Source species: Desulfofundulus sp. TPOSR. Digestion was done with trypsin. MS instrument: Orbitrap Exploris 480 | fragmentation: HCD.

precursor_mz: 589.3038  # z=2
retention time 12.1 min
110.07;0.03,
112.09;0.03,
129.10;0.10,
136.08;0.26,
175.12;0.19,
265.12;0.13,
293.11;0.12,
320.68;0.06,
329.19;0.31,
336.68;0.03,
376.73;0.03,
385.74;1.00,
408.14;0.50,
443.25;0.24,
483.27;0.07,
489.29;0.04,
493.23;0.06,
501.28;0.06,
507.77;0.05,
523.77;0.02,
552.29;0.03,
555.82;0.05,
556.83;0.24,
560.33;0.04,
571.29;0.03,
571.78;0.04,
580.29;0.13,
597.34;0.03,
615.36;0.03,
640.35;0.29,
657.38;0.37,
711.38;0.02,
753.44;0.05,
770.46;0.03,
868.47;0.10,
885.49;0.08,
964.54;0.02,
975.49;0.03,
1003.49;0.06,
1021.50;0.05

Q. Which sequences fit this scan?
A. YEDLPASARR, secure

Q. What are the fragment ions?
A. {"y1": 175.12, "y4": 489.29, "y5": 560.33, "y6": 657.38, "y6++": 329.19, "y7": 770.46, "y7++": 385.74, "y8": 885.49, "y8++": 443.25, "y9++": 507.77, "b2": 293.11, "b3": 408.14, "b9": 1003.49, "y6-NH3": 640.35, "y6-NH3++": 320.68, "y7-NH3": 753.44, "y7-H2O++": 376.73, "y8-NH3": 868.47, "a2": 265.12, "a9": 975.49, "precursor-H2O++": 580.29, "int PASAR": 483.27, "Imm-R-NH3": 112.09, "Imm-Y": 136.08}